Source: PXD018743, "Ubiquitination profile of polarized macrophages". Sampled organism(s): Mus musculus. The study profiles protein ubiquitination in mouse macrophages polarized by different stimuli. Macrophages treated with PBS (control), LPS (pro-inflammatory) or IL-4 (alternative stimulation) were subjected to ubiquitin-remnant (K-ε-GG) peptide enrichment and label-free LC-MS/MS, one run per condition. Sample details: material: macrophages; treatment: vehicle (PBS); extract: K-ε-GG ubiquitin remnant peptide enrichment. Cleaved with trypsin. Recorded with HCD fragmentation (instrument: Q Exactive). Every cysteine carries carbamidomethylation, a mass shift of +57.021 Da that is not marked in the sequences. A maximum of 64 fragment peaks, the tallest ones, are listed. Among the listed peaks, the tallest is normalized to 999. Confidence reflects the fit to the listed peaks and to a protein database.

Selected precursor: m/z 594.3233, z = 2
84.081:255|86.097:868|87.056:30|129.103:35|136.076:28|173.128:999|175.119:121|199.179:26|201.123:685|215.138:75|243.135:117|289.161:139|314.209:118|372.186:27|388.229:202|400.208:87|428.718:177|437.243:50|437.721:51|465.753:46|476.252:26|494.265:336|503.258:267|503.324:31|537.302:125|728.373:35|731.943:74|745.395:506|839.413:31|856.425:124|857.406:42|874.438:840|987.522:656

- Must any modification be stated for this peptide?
  Yes. Modification list: a diglycine remnant of ubiquitin on K5.

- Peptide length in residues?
  Number of residues: 9.

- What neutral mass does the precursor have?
  Subtract 1.00728 from the m/z and multiply the result by 2: 1186.632 Da.

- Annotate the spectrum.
  y1 (175.119), y2 (289.161), y3 (388.229), y4 (503.258), y5 (745.395), y6 (874.438), y6++ (437.721), y7 (987.522), y7++ (494.265), b2 (201.123), b3 (314.209), y5-NH3 (728.373), y6-H2O (856.425), y6-NH3 (857.406), y6-H2O++ (428.718), a2 (173.128), int(IE-CO) (215.138), int(IE) (243.135), int(EK[+114.0429]) (372.186), imm L/I (86.097), imm N (87.056)

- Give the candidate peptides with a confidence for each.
  * SLIEK[+114.0429]DVNR (secure, 99%)

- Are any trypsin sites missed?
  Missed sites: 0.

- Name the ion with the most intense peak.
  The peak at m/z 173.128 is the ion a2, which here means the first 2 residues (SL), charge 1+, minus CO.

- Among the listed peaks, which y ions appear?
  y1, y2, y3, y4, y5, y6 and y7.